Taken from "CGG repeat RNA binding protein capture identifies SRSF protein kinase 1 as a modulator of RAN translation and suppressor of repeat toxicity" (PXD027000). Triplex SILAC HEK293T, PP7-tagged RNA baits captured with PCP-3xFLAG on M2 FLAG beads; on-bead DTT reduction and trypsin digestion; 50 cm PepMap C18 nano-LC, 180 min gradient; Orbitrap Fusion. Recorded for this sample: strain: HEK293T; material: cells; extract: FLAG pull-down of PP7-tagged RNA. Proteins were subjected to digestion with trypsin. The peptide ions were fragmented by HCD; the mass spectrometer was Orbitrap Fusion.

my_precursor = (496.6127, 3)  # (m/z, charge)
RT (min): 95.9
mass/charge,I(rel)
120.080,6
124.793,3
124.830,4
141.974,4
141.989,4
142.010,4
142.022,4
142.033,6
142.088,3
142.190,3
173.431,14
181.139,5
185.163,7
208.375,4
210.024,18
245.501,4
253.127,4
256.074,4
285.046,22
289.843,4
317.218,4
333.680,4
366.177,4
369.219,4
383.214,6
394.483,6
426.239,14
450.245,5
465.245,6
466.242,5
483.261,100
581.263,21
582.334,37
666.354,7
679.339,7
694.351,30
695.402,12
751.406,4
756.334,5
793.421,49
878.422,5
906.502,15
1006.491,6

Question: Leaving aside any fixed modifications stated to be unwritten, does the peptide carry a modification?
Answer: Yes, specifically a heavy SILAC label on R14.

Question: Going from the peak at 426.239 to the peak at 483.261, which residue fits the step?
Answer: The observed gap, 57.022, agrees with the residue mass of glycine (G), 57.021.

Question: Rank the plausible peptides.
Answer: SQIHDIVLVGGSTR[+6.0201]
Est. probability: 99%
Next best: nothing close

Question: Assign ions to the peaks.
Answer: 181.139 = y1, 369.219 = y3, 426.239 = y4, 483.261 = y5, 582.334 = y6, 466.242 = b4, 581.263 = b5, 694.351 = b6, 793.421 = b7, 906.502 = b8, 465.245 = y5-H2O, 666.354 = a6, 366.177 = IHD internal